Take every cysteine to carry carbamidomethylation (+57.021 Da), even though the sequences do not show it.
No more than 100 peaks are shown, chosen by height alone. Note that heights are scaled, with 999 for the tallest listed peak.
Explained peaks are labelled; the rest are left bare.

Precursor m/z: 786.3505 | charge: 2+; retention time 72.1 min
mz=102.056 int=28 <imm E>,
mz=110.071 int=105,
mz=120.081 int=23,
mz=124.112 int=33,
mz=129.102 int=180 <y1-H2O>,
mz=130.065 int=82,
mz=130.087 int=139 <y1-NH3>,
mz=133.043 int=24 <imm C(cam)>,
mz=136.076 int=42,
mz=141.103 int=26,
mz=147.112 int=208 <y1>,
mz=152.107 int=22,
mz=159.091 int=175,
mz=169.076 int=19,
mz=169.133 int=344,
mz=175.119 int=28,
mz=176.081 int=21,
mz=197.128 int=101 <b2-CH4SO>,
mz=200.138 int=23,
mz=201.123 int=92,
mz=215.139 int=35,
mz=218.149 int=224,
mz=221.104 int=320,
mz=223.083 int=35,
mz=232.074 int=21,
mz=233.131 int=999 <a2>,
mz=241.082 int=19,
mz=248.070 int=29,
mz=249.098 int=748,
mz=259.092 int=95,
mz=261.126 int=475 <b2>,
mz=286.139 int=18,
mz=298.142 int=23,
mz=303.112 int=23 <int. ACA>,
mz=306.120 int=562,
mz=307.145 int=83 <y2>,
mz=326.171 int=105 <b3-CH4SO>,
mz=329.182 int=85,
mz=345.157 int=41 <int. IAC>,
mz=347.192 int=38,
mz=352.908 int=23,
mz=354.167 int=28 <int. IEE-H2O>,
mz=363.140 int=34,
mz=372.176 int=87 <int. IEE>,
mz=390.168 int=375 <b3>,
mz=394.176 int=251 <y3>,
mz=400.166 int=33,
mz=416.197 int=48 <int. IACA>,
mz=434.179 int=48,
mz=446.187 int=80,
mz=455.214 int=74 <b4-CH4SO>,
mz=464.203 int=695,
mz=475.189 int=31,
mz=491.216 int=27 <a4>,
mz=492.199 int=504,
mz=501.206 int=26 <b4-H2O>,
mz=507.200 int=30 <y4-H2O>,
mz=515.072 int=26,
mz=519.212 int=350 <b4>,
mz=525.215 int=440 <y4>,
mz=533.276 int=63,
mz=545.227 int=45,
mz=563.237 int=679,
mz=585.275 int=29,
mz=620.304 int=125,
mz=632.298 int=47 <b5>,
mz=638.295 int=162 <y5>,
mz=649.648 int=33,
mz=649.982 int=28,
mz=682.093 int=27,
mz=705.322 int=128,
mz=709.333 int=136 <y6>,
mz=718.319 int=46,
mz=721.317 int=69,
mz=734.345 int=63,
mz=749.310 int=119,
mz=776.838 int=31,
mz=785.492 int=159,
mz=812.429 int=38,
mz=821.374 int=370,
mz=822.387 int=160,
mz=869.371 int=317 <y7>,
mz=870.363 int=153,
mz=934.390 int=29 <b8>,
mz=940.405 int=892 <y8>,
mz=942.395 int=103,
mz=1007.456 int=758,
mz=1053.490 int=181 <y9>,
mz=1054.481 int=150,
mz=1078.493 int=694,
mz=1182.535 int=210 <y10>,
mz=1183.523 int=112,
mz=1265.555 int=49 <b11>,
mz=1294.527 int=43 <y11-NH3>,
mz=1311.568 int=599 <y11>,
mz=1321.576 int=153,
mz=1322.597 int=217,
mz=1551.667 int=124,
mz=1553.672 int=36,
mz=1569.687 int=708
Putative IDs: {"M(ox)IEEIACAIMSCK": 0.99}
Modified residues: oxidation on M1
Chemical formula: C63H110N16O22S4
Calculated monoisotopic mass: 1570.6863 Da
Mass error: +0.1 ppm
Bonds covered: 11 of 12
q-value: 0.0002
Measured neutral mass: 1570.686 Da
Order taken from the database: M1-I2

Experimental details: Source organism: Drosophila melanogaster. The sample: strain: w1118; material: sperm from seminal vesicles; time: 7 days old; medium: cornmeal medium. Digestion protease: trypsin. The experiment used Q Exactive as its mass spectrometer.